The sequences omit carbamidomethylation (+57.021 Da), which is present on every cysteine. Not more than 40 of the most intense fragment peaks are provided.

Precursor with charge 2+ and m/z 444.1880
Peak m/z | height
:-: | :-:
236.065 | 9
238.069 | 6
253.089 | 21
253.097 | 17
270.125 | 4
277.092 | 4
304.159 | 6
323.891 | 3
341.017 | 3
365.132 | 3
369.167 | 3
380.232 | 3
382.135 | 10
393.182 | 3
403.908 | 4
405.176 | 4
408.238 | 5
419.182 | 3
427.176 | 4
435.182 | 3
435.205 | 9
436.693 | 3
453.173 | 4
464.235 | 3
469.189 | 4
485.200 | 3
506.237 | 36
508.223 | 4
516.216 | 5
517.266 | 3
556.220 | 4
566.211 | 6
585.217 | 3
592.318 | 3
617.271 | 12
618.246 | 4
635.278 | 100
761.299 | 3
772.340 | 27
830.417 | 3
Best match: DHEAMER, high, 99%
PTMs: none | Calculated mass: 886.3603 Da | Precursor error: +1.3 ppm | Intensity explained: 68% | Cleavages seen: 5 of 6 | Protein: Carbamoyl phosphate synthase large chain (carB, Q9A4D6) | Position in protein: 742-748 | Residues whose order the peaks leave open: E6-R7
Annotated peaks: 635.278: y5 | 506.237: y4 | 772.340: y6 | 253.089: b2 | 617.271: y5-H2O | 382.135: b3 | 435.205: y3 | 304.159: y2 | 566.211: b5-H2O | 469.189: HEAM internal | 453.173: b4 | 618.246: y5-NH3 | 435.182: precursor-H2O 2+

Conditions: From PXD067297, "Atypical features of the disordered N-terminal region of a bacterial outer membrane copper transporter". This sample is of Caulobacter vibrioides NA1000 origin. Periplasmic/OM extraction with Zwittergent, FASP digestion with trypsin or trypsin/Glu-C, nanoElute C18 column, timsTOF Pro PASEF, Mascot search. Experimental condition: strain: NA1000; medium: PYE. Proteins were proteolysed with trypsin. Acquisition was done on timsTOF Pro.